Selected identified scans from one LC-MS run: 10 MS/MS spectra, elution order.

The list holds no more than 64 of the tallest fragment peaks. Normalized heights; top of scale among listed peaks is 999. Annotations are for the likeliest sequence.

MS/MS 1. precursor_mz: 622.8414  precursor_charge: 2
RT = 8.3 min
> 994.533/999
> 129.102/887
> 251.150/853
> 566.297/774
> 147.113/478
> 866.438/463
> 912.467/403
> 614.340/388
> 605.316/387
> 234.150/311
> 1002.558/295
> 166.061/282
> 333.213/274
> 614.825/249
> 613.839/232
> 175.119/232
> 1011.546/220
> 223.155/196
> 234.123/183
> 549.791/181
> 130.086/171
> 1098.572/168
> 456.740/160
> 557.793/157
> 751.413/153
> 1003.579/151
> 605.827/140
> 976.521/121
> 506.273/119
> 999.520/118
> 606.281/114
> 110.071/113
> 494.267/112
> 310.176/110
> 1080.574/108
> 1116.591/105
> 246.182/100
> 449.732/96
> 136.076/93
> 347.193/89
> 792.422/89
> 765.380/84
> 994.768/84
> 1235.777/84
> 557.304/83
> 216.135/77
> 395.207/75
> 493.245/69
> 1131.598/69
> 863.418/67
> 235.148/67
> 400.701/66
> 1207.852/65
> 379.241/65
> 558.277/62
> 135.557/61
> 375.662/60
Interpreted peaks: 110.071 -> imm. H, 129.102 -> y1-H2O, 130.086 -> y1-NH3, 147.113 -> y1, 216.135 -> y2-H2O, 223.155 -> a2, 251.150 -> b2, 333.213 -> y3, 379.241 -> b3, 456.740 -> b7++, 494.267 -> b4, 506.273 -> b8++, 549.791 -> b9++, 557.304 -> y9-H2O++, 557.793 -> y9-NH3++, 566.297 -> y9++, 613.839 -> p-H2O++, 614.340 -> p-NH3++, 751.413 -> y6, 866.438 -> y7, 912.467 -> b7, 976.521 -> y8-H2O, 994.533 -> y8, 1011.546 -> b8, 1080.574 -> b9-H2O, 1098.572 -> b9, 1131.598 -> y9
Putative peptide: LHKDRFDVSK
Certainty: confident, 99%

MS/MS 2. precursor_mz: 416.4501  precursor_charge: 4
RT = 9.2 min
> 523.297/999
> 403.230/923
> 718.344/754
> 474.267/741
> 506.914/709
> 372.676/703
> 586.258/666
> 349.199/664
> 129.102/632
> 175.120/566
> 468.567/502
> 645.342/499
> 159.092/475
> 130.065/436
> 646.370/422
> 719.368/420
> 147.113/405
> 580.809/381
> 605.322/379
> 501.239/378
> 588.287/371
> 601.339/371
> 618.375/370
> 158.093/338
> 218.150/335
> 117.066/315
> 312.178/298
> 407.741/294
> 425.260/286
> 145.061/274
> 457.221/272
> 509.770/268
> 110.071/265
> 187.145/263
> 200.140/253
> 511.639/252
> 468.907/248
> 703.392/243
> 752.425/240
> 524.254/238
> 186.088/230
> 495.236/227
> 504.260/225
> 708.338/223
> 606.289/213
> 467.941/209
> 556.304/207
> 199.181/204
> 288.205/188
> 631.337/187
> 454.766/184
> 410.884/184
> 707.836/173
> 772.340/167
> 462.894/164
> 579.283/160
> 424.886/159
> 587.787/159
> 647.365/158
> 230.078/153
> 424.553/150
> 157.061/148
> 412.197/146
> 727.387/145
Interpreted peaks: 110.071 -> imm. H, 117.066 -> a2, 145.061 -> b2, 158.093 -> y1-NH3, 175.120 -> y1, 312.178 -> y2, 349.199 -> y8+++, 412.197 -> p-NH3++++, 425.260 -> y3, 454.766 -> y7++, 468.567 -> y11+++, 506.914 -> y12+++, 523.297 -> y8++, 556.304 -> y4, 580.809 -> y9++, 752.425 -> y6
Putative peptide: GSDNEDHRPVMIHR
Certainty: confident, 99%
Likely also present: AQRDDWAGQAK, charge 3, m/z 415.87; its peaks: 147.113 -> y1, 218.150 -> y2, 403.230 -> y4, 474.267 -> y5, 586.258 -> b5, 772.340 -> b6

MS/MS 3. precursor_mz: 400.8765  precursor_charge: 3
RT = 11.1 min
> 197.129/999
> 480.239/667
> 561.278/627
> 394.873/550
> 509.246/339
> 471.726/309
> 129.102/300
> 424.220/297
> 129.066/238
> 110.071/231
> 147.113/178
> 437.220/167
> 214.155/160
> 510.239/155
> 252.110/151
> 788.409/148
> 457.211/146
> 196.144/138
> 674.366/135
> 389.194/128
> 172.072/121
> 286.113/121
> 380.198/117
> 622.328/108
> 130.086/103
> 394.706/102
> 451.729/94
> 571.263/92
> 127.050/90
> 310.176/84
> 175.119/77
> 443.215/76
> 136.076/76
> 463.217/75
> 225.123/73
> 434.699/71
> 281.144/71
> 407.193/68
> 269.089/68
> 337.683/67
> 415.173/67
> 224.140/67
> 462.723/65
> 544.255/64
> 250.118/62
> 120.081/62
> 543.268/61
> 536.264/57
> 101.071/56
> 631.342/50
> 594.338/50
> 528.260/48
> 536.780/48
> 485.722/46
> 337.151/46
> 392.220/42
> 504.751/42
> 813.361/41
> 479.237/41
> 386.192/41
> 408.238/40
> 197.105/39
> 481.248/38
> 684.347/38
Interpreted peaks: 101.071 -> a1, 110.071 -> imm. H, 129.102 -> y1-H2O, 130.086 -> y1-NH3, 136.076 -> imm. Y, 147.113 -> y1, 172.072 -> int. GN, 214.155 -> a2, 224.140 -> b2-H2O, 225.123 -> b2-NH3, 252.110 -> int. HN, 281.144 -> y4++, 286.113 -> int. GNN, 310.176 -> y2, 337.683 -> y5++, 380.198 -> b7-H2O++, 386.192 -> y6-NH3++, 394.706 -> y6++, 394.873 -> p-H2O+++, 407.193 -> y3-NH3, 415.173 -> int. HNY, 424.220 -> y3, 437.220 -> b8-H2O++, 443.215 -> y7-NH3++, 451.729 -> y7++, 471.726 -> y8-NH3++, 479.237 -> int. NNIH, 480.239 -> y8++, 509.246 -> b5-H2O, 528.260 -> int. IHNY, 536.780 -> y9++, 543.268 -> y4-H2O, 544.255 -> y4-NH3, 561.278 -> y4, 622.328 -> b6-H2O, 674.366 -> y5, 788.409 -> y6
Putative peptide: QIGNNIHNYK
Certainty: confident, 99%

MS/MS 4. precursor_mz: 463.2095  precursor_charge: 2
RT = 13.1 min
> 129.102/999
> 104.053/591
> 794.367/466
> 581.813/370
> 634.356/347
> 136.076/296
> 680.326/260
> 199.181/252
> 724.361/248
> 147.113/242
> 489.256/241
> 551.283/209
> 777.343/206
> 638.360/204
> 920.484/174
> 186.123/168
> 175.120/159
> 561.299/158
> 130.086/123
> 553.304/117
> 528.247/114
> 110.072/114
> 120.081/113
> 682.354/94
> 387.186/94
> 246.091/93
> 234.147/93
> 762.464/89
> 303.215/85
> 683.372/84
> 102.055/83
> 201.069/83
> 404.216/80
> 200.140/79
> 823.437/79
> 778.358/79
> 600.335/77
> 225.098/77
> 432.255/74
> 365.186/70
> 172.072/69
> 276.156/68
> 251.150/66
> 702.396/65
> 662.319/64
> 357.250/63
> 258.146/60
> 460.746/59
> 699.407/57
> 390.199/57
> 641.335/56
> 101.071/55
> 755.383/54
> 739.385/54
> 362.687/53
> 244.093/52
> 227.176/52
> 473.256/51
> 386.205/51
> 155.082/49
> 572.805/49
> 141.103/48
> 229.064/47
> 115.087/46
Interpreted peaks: 101.071 -> imm. Q, 102.055 -> imm. E, 104.053 -> imm. M, 120.081 -> imm. F, 129.102 -> y1-H2O, 130.086 -> y1-NH3, 147.113 -> y1, 229.064 -> b2-NH3, 246.091 -> b2, 258.146 -> y2-H2O, 276.156 -> y2, 386.205 -> y3-H2O, 387.186 -> y3-NH3, 404.216 -> y3, 551.283 -> y4, 662.319 -> y5-H2O, 680.326 -> y5, 777.343 -> y6-NH3, 794.367 -> y6
Putative peptide: MNEFQEK
Certainty: confident, 99%
Likely also present: LLGKGPVYEEKR, charge 3, m/z 463.60; its peaks: 175.120 -> y1, 227.176 -> b2, 303.215 -> y2, 432.255 -> y3, 561.299 -> y4, 724.361 -> y5, 823.437 -> y6, 920.484 -> y7

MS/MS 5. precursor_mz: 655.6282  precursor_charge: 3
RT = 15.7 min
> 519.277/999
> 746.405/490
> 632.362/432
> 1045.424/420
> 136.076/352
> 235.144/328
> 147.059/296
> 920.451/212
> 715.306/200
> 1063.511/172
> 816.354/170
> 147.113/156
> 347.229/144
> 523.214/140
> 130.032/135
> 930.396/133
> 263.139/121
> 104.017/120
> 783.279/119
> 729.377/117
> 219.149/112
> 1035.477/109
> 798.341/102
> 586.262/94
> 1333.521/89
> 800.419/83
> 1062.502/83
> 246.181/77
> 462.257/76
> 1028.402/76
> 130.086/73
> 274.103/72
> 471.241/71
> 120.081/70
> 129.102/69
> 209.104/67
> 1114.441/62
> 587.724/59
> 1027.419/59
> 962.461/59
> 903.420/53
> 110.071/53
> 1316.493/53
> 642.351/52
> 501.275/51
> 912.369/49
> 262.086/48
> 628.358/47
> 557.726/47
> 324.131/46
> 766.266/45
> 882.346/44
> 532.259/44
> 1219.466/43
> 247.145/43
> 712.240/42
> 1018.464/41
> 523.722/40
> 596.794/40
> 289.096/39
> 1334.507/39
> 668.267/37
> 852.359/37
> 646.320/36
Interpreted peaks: 110.071 -> imm. H, 129.102 -> y1-H2O, 130.086 -> y1-NH3, 136.076 -> imm. Y, 147.113 -> y1, 209.104 -> int. AH, 235.144 -> a2, 246.181 -> y2, 263.139 -> b2, 274.103 -> int. GDT, 289.096 -> int. C[+71.0371]N, 324.131 -> int. AHD, 347.229 -> y3, 462.257 -> y4, 519.277 -> y5, 523.214 -> b9++, 586.262 -> b5, 632.362 -> y6, 715.306 -> b6, 729.377 -> y7-NH3, 746.405 -> y7, 798.341 -> b7-H2O, 816.354 -> b7, 903.420 -> y8-NH3, 920.451 -> y8, 930.396 -> b8, 1027.419 -> b9-H2O, 1028.402 -> b9-NH3, 1035.477 -> y9, 1045.424 -> b9, 1219.466 -> b10, 1316.493 -> b11-NH3, 1333.521 -> b11
Putative peptide: YVAHDETNDC[+71.0371]NIGDTVK
Certainty: fairly confident, 90%

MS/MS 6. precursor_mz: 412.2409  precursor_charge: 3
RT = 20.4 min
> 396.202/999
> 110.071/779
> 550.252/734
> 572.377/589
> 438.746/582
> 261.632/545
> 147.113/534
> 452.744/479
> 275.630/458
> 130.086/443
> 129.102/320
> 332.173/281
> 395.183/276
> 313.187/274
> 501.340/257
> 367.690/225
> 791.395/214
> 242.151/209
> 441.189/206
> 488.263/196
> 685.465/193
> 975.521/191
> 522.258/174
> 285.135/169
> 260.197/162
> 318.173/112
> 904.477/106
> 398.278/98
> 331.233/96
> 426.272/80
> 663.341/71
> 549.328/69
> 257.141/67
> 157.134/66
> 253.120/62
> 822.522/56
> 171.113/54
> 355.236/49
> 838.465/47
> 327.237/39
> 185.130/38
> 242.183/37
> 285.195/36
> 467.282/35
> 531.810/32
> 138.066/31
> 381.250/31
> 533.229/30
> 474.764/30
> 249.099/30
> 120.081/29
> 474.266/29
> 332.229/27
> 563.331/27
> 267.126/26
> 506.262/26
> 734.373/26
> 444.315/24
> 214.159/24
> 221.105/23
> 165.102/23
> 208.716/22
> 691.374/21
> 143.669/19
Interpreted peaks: 110.071 -> imm. H, 120.081 -> imm. F, 129.102 -> y1-H2O, 130.086 -> y1-NH3, 147.113 -> y1, 157.134 -> int. LA-CO, 171.113 -> int. GL, 185.130 -> int. LA, 242.151 -> int. LAG, 257.141 -> a2, 260.197 -> y2, 267.126 -> b2-H2O, 275.630 -> b4++, 285.135 -> b2, 313.187 -> int. AGLA, 331.233 -> y3, 332.173 -> b5++, 355.236 -> int. LAGL, 367.690 -> b6++, 395.183 -> b3-H2O, 396.202 -> b7++, 444.315 -> y4, 452.744 -> b8++, 467.282 -> y9-NH3++, 488.263 -> b9++, 501.340 -> y5, 522.258 -> a4, 533.229 -> b4-NH3, 549.328 -> y10++, 550.252 -> b4, 572.377 -> y6, 663.341 -> b5, 685.465 -> y7, 734.373 -> b6, 791.395 -> b7, 822.522 -> y8, 904.477 -> b8, 975.521 -> b9
Putative peptide: HFQHLAGLAIK
Certainty: confident, 99%

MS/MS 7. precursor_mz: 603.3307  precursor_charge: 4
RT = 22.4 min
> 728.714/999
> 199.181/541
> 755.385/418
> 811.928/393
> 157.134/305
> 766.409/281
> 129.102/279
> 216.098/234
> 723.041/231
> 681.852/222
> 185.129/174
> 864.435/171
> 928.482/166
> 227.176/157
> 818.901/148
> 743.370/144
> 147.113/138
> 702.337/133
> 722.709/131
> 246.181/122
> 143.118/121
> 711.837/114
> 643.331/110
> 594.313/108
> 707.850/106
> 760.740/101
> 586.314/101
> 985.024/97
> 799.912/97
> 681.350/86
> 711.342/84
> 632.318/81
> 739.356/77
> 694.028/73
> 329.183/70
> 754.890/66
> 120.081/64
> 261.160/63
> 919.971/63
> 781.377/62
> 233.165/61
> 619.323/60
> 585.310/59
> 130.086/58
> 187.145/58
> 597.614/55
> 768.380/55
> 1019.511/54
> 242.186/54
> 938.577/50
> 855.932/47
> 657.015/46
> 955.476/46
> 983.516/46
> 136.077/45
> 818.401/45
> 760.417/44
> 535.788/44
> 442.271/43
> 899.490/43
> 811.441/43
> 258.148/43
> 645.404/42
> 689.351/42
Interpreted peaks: 129.102 -> y1-H2O, 130.086 -> y1-NH3, 147.113 -> y1, 157.134 -> int. IA-CO, 185.129 -> int. IA, 199.181 -> a2, 216.098 -> int. SQ, 227.176 -> b2, 242.186 -> int. IK, 258.148 -> y2-NH3, 329.183 -> int. ISQ, 442.271 -> b4, 535.788 -> y9++, 586.314 -> y10++, 619.323 -> y16+++, 643.331 -> y11++, 657.015 -> y17+++, 707.850 -> y12++, 728.714 -> y19+++, 743.370 -> y13++, 766.409 -> y20+++, 799.912 -> y14++, 864.435 -> y15++, 919.971 -> y16-NH3++, 928.482 -> y16++, 985.024 -> y17++
Putative peptide: IISQIKEIAENTSSNHKELQK
Certainty: confident, 99%

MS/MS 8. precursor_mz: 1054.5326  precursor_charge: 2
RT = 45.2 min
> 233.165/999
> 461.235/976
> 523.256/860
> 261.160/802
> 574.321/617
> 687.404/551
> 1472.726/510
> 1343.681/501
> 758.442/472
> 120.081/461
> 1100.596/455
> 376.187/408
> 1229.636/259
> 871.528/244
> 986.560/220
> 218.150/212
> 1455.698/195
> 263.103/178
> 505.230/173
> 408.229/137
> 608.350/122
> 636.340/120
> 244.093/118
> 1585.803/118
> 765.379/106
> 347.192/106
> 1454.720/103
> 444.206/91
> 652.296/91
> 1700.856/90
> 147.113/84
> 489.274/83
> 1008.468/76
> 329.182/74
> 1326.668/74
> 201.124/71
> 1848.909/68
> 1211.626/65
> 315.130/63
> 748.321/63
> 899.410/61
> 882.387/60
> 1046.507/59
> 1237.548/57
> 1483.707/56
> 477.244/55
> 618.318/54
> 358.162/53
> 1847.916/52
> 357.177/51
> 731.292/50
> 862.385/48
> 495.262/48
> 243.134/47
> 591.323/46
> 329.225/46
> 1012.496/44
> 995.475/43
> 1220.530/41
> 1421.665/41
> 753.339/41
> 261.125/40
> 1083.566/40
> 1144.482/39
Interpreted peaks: 120.081 -> imm. F, 147.113 -> y1, 201.124 -> y2-NH3, 218.150 -> y2, 233.165 -> a2, 243.134 -> int. IE, 244.093 -> int. EN, 261.160 -> b2, 263.103 -> int. FD, 315.130 -> int. NEA, 329.182 -> y3-H2O, 347.192 -> y3, 357.177 -> int. IEN, 358.162 -> int. DIE, 376.187 -> int. IFD, 408.229 -> b3, 444.206 -> y4-NH3, 461.235 -> y4, 489.274 -> int. IFDI, 495.262 -> a4, 505.230 -> int. FDIE, 523.256 -> b4, 574.321 -> y5, 636.340 -> b5, 687.404 -> y6, 758.442 -> y7, 765.379 -> b6, 871.528 -> y8, 986.560 -> y9, 1008.468 -> b8, 1083.566 -> y10-NH3, 1100.596 -> y10, 1211.626 -> y11-H2O, 1229.636 -> y11, 1237.548 -> b10, 1343.681 -> y12, 1421.665 -> b12, 1454.720 -> y13-H2O, 1455.698 -> y13-NH3, 1472.726 -> y13, 1585.803 -> y14, 1847.916 -> y16, 1848.909 -> y16 isotope
Putative peptide: FIFDIENENDLALINEAK
Certainty: confident, 99%

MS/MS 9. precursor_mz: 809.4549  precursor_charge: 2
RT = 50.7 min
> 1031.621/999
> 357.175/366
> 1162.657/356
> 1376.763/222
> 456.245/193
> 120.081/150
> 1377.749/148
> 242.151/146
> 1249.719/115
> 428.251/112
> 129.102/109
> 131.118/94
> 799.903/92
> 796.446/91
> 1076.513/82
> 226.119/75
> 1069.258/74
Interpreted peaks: 242.151 -> b2, 357.175 -> b3, 428.251 -> a4, 456.245 -> b4, 1031.621 -> y9, 1162.657 -> y10, 1376.763 -> y12
Putative peptide: LQDVMPYIVTAVLR
Certainty: fairly confident, 90%

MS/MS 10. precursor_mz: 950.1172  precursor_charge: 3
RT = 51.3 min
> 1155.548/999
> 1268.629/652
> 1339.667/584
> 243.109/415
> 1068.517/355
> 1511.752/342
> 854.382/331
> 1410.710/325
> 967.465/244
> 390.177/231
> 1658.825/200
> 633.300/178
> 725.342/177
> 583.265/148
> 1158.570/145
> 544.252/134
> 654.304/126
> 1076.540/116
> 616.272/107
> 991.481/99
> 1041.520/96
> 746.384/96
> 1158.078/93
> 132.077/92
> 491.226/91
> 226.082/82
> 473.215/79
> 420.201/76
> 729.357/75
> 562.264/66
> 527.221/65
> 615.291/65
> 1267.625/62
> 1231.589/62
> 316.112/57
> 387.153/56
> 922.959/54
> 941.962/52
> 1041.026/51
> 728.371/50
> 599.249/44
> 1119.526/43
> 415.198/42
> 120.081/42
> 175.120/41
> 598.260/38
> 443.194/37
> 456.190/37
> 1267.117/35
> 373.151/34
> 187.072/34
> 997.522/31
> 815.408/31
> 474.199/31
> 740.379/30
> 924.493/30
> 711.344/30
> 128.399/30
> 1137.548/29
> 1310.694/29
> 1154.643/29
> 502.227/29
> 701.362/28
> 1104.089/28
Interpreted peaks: 120.081 -> imm. F, 175.120 -> y1, 187.072 -> b2, 316.112 -> b3, 387.153 -> b4, 390.177 -> y3-NH3, 922.959 -> y15++, 991.481 -> y16++, 1041.026 -> y17++, 1041.520 -> y17++ isotope, 1076.540 -> y18++, 1158.078 -> y19++, 1158.570 -> y19++ isotope, 1231.589 -> y20++, 1267.117 -> y21++, 1267.625 -> y21++ isotope
Putative peptide: DAEAFYAVHSERPFFGELVEFMTR
Certainty: fairly confident, 90%
Likely also present: NQFTAALSTIEAAYNMR, charge 2, m/z 950.97; its peaks: 243.109 -> b2, 420.201 -> y3, 491.226 -> b4, 562.264 -> b5, 583.265 -> y4, 633.300 -> b6, 654.304 -> y5, 725.342 -> y6, 746.384 -> b7, 854.382 -> y7, 967.465 -> y8, 1068.517 -> y9, 1155.548 -> y10, 1268.629 -> y11, 1339.667 -> y12, 1410.710 -> y13, 1511.752 -> y14, 1658.825 -> y15

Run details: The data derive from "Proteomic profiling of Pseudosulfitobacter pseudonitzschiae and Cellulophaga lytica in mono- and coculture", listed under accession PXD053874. Organisms in this study: Cellulophaga lytica and Pseudosulfitobacter pseudonitzschiae. Recorded for this sample: material: cells from agar colonies; medium: RMAR agar (1.2% agar). Enzyme: trypsin. Tandem mass spectra were obtained on Orbitrap Exploris 480 by means of HCD fragmentation.